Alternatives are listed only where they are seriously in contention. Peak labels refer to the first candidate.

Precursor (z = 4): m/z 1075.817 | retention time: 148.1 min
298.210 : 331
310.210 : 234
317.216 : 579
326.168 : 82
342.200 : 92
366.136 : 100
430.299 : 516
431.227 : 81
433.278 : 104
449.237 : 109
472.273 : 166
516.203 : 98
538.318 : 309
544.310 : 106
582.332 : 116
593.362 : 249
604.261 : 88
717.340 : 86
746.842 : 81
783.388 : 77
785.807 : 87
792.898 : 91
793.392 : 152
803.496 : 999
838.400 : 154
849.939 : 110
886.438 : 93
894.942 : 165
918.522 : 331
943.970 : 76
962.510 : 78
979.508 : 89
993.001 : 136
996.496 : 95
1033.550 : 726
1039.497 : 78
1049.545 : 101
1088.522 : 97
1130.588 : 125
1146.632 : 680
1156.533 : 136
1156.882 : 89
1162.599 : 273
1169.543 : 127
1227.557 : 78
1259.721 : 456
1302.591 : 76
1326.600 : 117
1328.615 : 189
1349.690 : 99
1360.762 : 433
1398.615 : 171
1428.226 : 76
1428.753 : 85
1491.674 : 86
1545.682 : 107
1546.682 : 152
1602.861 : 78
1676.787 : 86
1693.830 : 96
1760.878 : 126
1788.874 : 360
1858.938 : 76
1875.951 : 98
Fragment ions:
| m/z | ion |
|---|---|
| 317.216 | y3 |
| 430.299 | y4 |
| 593.362 | y5 |
| 803.496 | y7 |
| 918.522 | y8 |
| 1033.550 | y9 |
| 1146.632 | y10 |
| 1259.721 | y11 |
| 1360.762 | y12 |
| 1602.861 | y14 |
| 1875.951 | y17 |
| 298.210 | b3 |
| 793.392 | b7 |
| 1162.599 | b11 |
| 838.400 | b15²⁺ |
| 1788.874 | b16 |
| 894.942 | b16²⁺ |
| 993.001 | b18²⁺ |
| 1049.545 | b19²⁺ |
| 1349.690 | b25²⁺ |
| 1858.938 | y17-NH3 |
| 979.508 | y18-NH3²⁺ |
| 544.310 | b5-H2O |
| 1760.878 | a16 |
| 310.210 | LPV internal |
| 326.168 | DPL internal |
| 342.200 | LLD internal |
| 449.237 | ALYT internal |
| 538.318 | PVLLD internal |
Match: LALYTAC[+57.0215]GGVRPQQC[+57.0215]LPVLLDVGTDNQTLLDDPLYIGLK (fairly high, 90%)
Modifications: carbamidomethylation on C7 and carbamidomethylation on C15; Chemical formula: C191H311N49O59S2; Calculated mass: 4299.2283 Da; Share of listed intensity explained: 69%; Bonds covered: 18 of 38; Protein match: Malic enzyme (ME3, A0A671V5N0); Position in protein: 220-258; Protein's organism: Sparus aurata

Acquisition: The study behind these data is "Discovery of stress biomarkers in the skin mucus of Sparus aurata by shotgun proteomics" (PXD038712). The sample was prepared from Sparus aurata. Experimental condition: material: skin mucus; treatment: hypoxia. The protease here was trypsin. Data were collected on Q Exactive.